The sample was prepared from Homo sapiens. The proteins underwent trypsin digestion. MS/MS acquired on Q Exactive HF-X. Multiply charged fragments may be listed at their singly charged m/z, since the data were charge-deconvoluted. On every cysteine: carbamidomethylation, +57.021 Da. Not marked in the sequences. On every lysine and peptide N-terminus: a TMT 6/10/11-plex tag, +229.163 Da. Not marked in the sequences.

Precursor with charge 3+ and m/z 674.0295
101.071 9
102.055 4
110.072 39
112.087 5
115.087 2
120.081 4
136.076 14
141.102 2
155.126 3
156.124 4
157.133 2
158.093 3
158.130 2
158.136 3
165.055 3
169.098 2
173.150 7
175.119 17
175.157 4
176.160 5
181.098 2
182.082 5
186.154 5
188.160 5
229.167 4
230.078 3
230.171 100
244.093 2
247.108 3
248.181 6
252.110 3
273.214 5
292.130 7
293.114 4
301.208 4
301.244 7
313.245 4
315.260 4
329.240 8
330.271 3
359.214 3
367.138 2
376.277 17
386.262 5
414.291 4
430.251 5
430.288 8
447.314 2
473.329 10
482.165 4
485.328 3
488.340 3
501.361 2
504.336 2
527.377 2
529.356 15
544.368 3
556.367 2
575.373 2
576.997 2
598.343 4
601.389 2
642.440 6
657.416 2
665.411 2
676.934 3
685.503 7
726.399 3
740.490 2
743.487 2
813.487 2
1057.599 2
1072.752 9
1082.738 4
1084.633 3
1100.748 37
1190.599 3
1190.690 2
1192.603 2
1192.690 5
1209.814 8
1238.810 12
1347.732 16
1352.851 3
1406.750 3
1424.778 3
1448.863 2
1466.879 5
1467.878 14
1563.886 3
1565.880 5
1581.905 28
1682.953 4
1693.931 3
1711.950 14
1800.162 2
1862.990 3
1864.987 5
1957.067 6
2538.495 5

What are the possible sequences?
VTVITKHNDDEQY
Confidence: 0.99
Not ruled out: none close

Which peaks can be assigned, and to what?
m/z 101.071: imm(Q)
m/z 102.055: imm(E)
m/z 110.072: imm(H)
m/z 136.076: imm(Y)
m/z 182.082: y1
m/z 230.171: whole tag
m/z 292.130: y2-H2O
m/z 293.114: y2-NH3
m/z 301.244: a1
m/z 329.240: b1
m/z 367.138: internal HND
m/z 430.288: b2
m/z 482.165: internal HNDD
m/z 501.361: a3
m/z 529.356: b3
m/z 642.440: b4
m/z 743.487: b5
m/z 1072.752: a6
m/z 1082.738: b6-H2O
m/z 1100.748: b6
m/z 1448.863: b9-H2O
m/z 1466.879: b9
m/z 1563.886: b10-H2O
m/z 1581.905: b10
m/z 1693.931: b11-NH3

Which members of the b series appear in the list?
b1, b2, b3, b4, b5, b6, b9 and b10.